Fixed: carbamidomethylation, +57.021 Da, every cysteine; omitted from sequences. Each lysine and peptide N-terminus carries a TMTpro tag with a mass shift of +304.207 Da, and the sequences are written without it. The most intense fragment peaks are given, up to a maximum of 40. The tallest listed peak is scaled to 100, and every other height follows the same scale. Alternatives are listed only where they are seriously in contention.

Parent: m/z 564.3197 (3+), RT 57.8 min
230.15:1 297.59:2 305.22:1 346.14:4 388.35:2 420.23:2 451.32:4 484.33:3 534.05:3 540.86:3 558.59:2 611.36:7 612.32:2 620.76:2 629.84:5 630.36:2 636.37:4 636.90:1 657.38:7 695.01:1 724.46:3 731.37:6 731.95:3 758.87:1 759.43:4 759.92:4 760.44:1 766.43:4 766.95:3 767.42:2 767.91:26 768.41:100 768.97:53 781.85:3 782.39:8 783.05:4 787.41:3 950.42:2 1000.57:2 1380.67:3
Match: DRDLYLCK (probable, 90%)
Elemental formula: C62[13C]14H125N15[15N]4O21S; Theoretical neutral mass: 1689.9369 Da; Precursor mass error: +0.2 ppm; Backbone bonds with an ion: 5 of 7; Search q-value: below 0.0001; Source protein: O-methyltransferase (KY5_6672c, A0A291QIR9); Position in protein: 242-249; Organism: Streptomyces formicae; Neutral mass: 1689.937 Da
Fragment annotation:
346.14: b3^2
420.23: b1
451.32: y1
484.33: b5^2
540.86: b6^2
611.36: y2
612.32: y2 isotope
636.37: y7^2
724.46: y3
787.41: b4-NH3
1000.57: y5

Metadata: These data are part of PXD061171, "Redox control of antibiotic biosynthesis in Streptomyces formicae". Organism: Streptomyces formicae. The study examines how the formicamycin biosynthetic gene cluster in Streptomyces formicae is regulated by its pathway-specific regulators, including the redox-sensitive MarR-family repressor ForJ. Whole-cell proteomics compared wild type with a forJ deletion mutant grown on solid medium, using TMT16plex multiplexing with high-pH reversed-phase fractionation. Experimental condition: material: whole-cell biomass; medium: SFM agar; time: 5 days growth. Digest: trypsin. The instrument was Orbitrap Eclipse, and the fragmentation method was CID. Expect fragment mass errors of up to 0.5 m/z.